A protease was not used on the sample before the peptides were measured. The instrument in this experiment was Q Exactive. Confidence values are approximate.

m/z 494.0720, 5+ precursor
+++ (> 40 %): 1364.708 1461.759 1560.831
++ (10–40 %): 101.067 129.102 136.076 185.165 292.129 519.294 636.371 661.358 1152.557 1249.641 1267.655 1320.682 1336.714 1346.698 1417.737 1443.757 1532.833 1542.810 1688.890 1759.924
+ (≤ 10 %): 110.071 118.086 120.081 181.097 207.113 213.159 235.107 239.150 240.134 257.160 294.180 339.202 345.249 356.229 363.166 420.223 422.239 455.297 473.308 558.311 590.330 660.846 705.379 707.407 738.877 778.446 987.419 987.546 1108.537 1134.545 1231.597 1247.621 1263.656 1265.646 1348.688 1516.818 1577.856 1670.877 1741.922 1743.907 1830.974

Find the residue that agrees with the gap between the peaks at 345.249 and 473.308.
The two peaks differ by 128.059; this matches glutamine (Q), residue mass 128.059.

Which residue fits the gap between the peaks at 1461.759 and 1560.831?
The gap equals 99.072 and corresponds to valine (V), which has a residue mass of 99.068.

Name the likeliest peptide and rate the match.
VLAHHFGKEFTPPVQAAYQKVV
Conf.: very high

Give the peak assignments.
118.086 y(1)+
345.249 y(3)+
473.308 y(4)+
636.371 y(5)+
707.407 y(6)+
778.446 y(7)+
213.159 b(2)+
558.311 b(5)+
705.379 b(6)+
1267.655 b(11)+
1364.708 b(12)+
1461.759 b(13)+
1560.831 b(14)+
1688.890 b(15)+
1759.924 b(16)+
1830.974 b(17)+
455.297 y(4)-H2O+
1249.641 b(11)-H2O+
1346.698 b(12)-H2O+
1443.757 b(13)-H2O+
1542.810 b(14)-H2O+
1670.877 b(15)-H2O+
1741.922 b(16)-H2O+
185.165 a(2)+
1336.714 a(12)+
1532.833 a(14)+
207.113 int. AY-CO
235.107 int. AY
257.160 int. QK
292.129 int. YQ
294.180 int. PPV
356.229 int. QKV
363.166 int. AYQ
420.223 int. YQK
422.239 int. PPVQ
519.294 int. YQKV
110.071 Imm-H
120.081 Imm-F
136.076 Imm-Y

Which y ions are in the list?
y1, y3, y4, y5, y6 and y7.